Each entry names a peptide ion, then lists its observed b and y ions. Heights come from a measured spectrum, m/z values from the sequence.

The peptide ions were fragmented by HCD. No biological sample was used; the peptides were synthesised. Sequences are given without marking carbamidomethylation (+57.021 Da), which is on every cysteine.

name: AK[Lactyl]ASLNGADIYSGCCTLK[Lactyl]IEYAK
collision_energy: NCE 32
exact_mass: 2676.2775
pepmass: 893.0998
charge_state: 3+
moz: [1266.093, 1197.618, 1037.588, 1013.526, 936.540, 900.442, 823.456, 785.415, 740.840, 660.825, 657.357, 623.340, 543.314, 510.256, 507.267, 430.230, 381.213, 357.693, 343.198, 329.182, 272.160, 218.150, 147.113]
height: [3, 11, 3, 9, 22, 92, 41, 62, 19, 6, 24, 37, 50, 52, 13, 50, 28, 9, 63, 76, 100, 46, 76]
assignment: ["b22++", "y9", "y8", "b10", "y7", "b9", "y6", "b8", "b14++", "b13++", "b6", "y5", "b5", "y4", "b10++", "b4", "y3", "b7++", "b3", "b6++", "b2", "y2", "y1"]

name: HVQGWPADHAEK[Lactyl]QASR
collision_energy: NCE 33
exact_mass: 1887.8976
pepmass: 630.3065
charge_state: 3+
moz: [1281.618, 1184.565, 1113.528, 998.501, 891.411, 876.427, 861.442, 826.892, 790.405, 778.866, 776.384, 762.863, 734.352, 714.836, 661.363, 641.313, 614.778, 608.294, 592.786, 557.268, 550.257, 514.738, 499.754, 461.247, 422.215, 365.193, 353.177, 333.188, 304.651, 262.151, 237.135, 175.119]
height: [58, 14, 19, 36, 32, 11, 83, 13, 48, 3, 3, 15, 15, 3, 27, 100, 7, 26, 5, 11, 9, 17, 34, 13, 8, 7, 2, 7, 4, 7, 75, 20]
assignment: ["y11", "y10", "y9", "y8", "b8", "y15++", "y7", "y14++", "y6", "b13++", "b7", "y13++", "y12++", "b12++", "y5", "y11++", "b11++", "b5", "y10++", "y9++", "b10++", "b9++", "y8++", "y4", "b4", "b3", "b6++", "y3", "b5++", "y2", "b2", "y1"]

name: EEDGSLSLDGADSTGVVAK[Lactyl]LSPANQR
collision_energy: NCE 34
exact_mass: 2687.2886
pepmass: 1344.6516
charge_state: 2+
moz: [1971.014, 1857.930, 1742.903, 1614.845, 1499.818, 1412.786, 1311.738, 1254.716, 1155.648, 1056.580, 985.543, 785.426, 672.342, 585.310, 518.173, 417.220, 303.178, 259.092, 175.119]
height: [7, 19, 19, 19, 32, 15, 37, 14, 67, 64, 41, 51, 90, 100, 6, 10, 9, 7, 17]
assignment: ["y19", "y18", "y17", "y15", "y14", "y13", "y12", "y11", "y10", "y9", "y8", "y7", "y6", "y5", "b5", "y3", "y2", "b2", "y1"]

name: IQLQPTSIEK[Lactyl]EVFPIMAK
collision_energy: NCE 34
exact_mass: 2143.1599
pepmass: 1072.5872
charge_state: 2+
moz: [1661.882, 1564.829, 1463.781, 1376.749, 1263.665, 1134.623, 934.507, 831.445, 805.464, 706.396, 559.327, 483.293, 462.274, 355.234, 349.190, 242.150, 218.150, 147.113]
height: [27, 2, 6, 5, 13, 8, 7, 3, 9, 20, 42, 4, 2, 27, 16, 100, 7, 6]
assignment: ["y14", "y13", "y12", "y11", "y10", "y9", "y8", "y14++", "y7", "y6", "y5", "b4", "y4", "b3", "y3", "b2", "y2", "y1"]

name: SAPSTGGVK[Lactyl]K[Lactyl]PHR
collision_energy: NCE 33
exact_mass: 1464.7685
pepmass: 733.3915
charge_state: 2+
moz: [1307.707, 1210.654, 1123.622, 1022.574, 965.553, 908.531, 809.463, 689.875, 657.320, 654.357, 609.347, 605.831, 562.315, 511.791, 483.280, 409.231, 343.161, 312.178, 256.129, 175.119, 159.076]
height: [17, 32, 38, 58, 19, 9, 42, 7, 4, 100, 23, 12, 18, 9, 5, 56, 5, 5, 3, 34, 8]
assignment: ["y11", "y10", "y9", "y8", "y7", "y6", "y5", "y12++", "b8", "y11++", "y4", "y10++", "y9++", "y8++", "y7++", "y3", "b4", "y2", "b3", "y1", "b2"]

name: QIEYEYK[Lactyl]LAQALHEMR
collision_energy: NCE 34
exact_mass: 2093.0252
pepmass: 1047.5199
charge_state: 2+
moz: [1852.890, 1723.847, 1560.784, 1431.741, 1268.678, 1210.599, 1068.562, 1026.478, 955.478, 926.949, 884.441, 826.362, 756.382, 716.374, 685.345, 663.298, 572.261, 534.256, 435.202, 371.193, 306.159, 242.150, 175.119]
height: [16, 23, 35, 61, 57, 2, 89, 4, 100, 2, 42, 6, 34, 3, 24, 10, 41, 6, 20, 26, 32, 31, 25]
assignment: ["y14", "y13", "y12", "y11", "y10", "b9", "y9", "b7", "y8", "y14++", "y7", "b6", "y6", "y11++", "y5", "b5", "y4", "b4", "y3", "b3", "y2", "b2", "y1"]